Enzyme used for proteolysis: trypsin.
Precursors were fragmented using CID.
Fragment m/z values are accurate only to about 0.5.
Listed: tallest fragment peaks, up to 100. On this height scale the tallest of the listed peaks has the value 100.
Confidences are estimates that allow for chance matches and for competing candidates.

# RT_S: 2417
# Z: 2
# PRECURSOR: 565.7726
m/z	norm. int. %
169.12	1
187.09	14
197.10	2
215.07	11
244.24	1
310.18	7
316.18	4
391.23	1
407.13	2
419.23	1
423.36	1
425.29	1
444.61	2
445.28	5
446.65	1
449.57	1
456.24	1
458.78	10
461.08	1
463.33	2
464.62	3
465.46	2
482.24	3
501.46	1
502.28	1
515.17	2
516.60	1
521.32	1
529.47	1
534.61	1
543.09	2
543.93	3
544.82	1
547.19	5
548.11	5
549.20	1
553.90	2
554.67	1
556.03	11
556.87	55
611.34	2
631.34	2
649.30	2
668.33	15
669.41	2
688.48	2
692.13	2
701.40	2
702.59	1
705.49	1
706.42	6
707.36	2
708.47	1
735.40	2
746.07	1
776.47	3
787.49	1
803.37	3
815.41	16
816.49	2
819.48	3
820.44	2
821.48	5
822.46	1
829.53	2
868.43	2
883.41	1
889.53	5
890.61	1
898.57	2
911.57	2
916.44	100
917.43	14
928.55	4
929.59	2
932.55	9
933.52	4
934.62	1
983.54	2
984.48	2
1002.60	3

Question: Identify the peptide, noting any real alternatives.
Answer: TITFGEGDYK, probability 0.99

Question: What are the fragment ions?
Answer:
* 187.09 = a2
* 215.07 = b2
* 310.18 = y2
* 316.18 = b3
* 445.28 = b4-H2O
* 458.78 = y8^2
* 482.24 = y4
* 556.87 = p-H2O^2
* 668.33 = y6
* 669.41 = y6 iso1
* 688.48 = b7-H2O
* 706.42 = b7
* 707.36 = b7 iso1
* 803.37 = b8-H2O
* 815.41 = y7
* 816.49 = y7 iso1
* 821.48 = b8
* 822.46 = b8 iso1
* 916.44 = y8
* 917.43 = y8 iso1

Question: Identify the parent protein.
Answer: Phosphoribosylformylglycinamidine synthase (SAMN02745229_03150, A0A1M6BFQ8, Butyrivibrio fibrisolvens), residues 236 to 245.

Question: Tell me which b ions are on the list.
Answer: b2, b3, b7 and b8.

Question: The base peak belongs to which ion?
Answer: It is y8 at m/z 916.44: the last 8 residues (TFGEGDYK), charge 1+.